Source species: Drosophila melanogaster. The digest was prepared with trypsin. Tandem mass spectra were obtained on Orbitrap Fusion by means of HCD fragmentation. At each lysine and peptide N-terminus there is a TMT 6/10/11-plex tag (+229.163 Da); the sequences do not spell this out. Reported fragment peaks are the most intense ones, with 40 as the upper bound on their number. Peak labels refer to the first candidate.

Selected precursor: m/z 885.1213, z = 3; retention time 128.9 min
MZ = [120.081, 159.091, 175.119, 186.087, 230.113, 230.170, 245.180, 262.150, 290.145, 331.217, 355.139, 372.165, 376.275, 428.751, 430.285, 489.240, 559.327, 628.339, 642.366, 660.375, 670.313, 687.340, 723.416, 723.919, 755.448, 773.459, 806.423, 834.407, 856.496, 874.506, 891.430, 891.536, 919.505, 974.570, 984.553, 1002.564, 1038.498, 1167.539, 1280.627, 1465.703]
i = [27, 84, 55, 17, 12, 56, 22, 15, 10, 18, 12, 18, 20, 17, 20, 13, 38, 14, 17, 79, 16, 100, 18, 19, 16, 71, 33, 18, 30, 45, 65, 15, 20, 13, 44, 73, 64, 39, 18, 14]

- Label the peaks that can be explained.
  y1 (175.12); y2 (290.15); y4 (489.24); y6 (687.34); y7 (834.41); y8 (891.43); y9 (1038.50); y10 (1167.54); y11 (1280.63); y13 (1465.70); b1 (331.22); b2 (430.29); b3 (559.33); b4 (660.38); b5 (773.46); b6 (874.51); b7 (1002.56); y6-NH3 (670.31); b4-H2O (642.37); b5-H2O (755.45); b6-H2O (856.50); b7-H2O (984.55); a7 (974.57); internal GQ (186.09); internal TQ (230.11); internal QWG (372.17); immonium F (120.08); immonium W (159.09); whole tag (230.17)

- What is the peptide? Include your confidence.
  TVETLTQWGQLEFGFPTAQDR (99%)